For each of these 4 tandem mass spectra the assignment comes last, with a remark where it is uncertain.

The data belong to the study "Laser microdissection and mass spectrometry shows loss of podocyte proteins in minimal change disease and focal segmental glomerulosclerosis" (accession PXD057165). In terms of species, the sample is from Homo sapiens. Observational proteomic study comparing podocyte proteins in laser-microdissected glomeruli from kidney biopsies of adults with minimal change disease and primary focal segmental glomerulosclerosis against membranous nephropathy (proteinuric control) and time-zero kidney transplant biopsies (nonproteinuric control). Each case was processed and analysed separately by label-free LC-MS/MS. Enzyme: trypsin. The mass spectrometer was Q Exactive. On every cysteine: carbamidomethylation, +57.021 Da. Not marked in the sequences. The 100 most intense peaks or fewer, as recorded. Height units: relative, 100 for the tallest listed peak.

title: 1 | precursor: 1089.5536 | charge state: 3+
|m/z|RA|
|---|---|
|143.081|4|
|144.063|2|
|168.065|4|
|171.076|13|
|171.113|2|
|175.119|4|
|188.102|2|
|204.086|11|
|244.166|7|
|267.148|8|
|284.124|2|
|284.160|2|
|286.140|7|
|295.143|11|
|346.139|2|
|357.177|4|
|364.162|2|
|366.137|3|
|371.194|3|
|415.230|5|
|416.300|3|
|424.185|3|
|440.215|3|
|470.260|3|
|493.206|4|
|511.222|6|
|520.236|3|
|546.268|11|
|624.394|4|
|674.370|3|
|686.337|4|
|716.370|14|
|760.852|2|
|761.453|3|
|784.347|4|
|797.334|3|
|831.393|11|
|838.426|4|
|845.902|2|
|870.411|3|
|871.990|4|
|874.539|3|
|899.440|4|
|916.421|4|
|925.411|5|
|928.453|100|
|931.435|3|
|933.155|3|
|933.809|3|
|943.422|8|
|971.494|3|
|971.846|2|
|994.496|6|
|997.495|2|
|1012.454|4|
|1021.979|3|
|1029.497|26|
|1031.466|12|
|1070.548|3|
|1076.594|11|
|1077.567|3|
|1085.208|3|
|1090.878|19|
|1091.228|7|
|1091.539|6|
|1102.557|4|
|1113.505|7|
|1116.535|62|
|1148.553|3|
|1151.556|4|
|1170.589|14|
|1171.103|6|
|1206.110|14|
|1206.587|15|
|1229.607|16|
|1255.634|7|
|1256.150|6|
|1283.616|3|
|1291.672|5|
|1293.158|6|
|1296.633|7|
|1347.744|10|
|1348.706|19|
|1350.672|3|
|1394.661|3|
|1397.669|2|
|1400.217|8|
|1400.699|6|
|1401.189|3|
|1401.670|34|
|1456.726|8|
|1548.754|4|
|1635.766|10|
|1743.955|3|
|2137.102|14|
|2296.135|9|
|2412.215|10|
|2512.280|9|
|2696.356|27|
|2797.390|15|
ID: VADALTN(+0.98)AVAHVDDMPNALSALSDLHAHKLR [secure]
Fragment assignments: 171.113: b2+ | 175.119: y1+ | 286.140: b3+ | 357.177: b4+ | 371.194: ADAL internal | 416.300: y3+ | 470.260: b5+ | 624.394: y5+ | 674.370: y12++ | 686.337: b7+ | 761.453: y6+ | 838.426: b9-H2O+ | 871.990: y16++ | 874.539: y7+ | 1076.594: y9+ | 1170.589: y21++ | 1206.110: y22++ | 1255.634: y23++ | 1347.744: y12+ | 1348.706: y25++ | 1548.754: y29++ | 2696.356: y25+ | 2797.390: y26+

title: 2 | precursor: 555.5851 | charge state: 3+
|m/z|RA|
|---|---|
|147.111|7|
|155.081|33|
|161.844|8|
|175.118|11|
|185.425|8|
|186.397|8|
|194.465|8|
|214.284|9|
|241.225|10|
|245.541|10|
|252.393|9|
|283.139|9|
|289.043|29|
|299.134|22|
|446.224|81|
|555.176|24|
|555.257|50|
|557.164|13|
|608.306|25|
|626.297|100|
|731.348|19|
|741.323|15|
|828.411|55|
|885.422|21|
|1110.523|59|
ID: GPDGPP(+15.99)GFP(+15.99)GQP(+15.99)GSHGR [outside chance]
Fragment assignments: 155.081: b2+ | 175.118: y1+ | 299.134: P(+15.99)GQ internal | 626.297: y6+ | 741.323: b8+ | 1110.523: y11-H2O+

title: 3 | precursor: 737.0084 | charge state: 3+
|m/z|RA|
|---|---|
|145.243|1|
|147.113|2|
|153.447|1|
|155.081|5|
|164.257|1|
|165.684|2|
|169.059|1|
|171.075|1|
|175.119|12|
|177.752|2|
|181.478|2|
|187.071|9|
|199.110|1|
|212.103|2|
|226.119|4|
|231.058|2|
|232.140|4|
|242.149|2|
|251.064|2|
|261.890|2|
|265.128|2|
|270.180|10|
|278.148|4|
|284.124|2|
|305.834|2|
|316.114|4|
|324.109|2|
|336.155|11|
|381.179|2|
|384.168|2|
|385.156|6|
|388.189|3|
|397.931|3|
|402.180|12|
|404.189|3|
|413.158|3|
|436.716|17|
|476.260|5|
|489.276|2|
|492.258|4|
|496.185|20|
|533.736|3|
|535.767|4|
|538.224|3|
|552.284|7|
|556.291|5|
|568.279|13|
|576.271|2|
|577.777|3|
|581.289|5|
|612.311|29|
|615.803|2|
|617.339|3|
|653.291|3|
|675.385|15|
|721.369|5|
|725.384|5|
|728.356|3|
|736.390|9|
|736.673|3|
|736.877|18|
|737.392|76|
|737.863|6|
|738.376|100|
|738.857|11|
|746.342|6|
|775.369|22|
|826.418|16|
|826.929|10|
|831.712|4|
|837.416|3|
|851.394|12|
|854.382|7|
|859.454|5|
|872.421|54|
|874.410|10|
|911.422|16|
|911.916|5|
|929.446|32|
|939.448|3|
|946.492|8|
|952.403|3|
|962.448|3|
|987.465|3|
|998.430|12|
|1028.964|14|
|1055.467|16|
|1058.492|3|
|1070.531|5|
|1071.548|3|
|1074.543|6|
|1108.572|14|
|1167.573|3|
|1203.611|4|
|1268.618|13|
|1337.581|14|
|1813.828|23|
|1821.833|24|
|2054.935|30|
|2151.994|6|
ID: RGPP(+15.99)GAP(+15.99)GEM(+15.99)GPQGPP(+15.99)GEPGFR [outside chance]; RGPP(+15.99)GAP(+15.99)GEM(+15.99)GPQGPPGEP(+15.99)GFR [outside chance]
The doubt is over which residue is modified.
Fragment assignments (best match): 175.119: y1+ | 284.124: GEP internal | 388.189: y7++ | 436.716: y8++ | 476.260: y4+ | 552.284: b6+ | 577.777: y11++ | 775.369: y7+ | 851.394: b9+ | 872.421: y8+ | 911.422: y9-H2O+ | 929.446: y9+ | 998.430: b10+ | 1055.467: b11+ | 1337.581: b14+

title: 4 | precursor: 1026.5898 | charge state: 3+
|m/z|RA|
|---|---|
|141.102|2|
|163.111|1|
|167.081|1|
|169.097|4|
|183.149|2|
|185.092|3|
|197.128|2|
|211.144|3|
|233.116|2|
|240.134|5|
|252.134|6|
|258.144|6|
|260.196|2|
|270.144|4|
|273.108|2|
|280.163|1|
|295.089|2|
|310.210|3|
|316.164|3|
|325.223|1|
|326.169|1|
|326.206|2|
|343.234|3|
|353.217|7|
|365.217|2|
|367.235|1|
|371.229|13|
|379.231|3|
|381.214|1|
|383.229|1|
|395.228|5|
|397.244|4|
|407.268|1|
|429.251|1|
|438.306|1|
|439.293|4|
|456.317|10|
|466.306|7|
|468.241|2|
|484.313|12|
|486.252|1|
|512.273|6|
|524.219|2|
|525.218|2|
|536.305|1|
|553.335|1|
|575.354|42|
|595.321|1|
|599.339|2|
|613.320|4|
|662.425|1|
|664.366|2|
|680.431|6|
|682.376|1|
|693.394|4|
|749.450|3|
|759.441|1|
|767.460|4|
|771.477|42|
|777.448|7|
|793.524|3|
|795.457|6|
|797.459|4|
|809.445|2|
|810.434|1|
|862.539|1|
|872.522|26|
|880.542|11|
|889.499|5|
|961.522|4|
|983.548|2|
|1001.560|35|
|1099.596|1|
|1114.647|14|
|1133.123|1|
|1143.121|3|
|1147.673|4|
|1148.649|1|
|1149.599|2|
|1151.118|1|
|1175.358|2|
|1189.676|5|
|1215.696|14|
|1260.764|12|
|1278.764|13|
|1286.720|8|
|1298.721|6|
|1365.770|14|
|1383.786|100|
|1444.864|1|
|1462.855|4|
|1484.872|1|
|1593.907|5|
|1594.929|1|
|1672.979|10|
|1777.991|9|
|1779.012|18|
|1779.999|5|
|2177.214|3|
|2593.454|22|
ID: no peptide assigned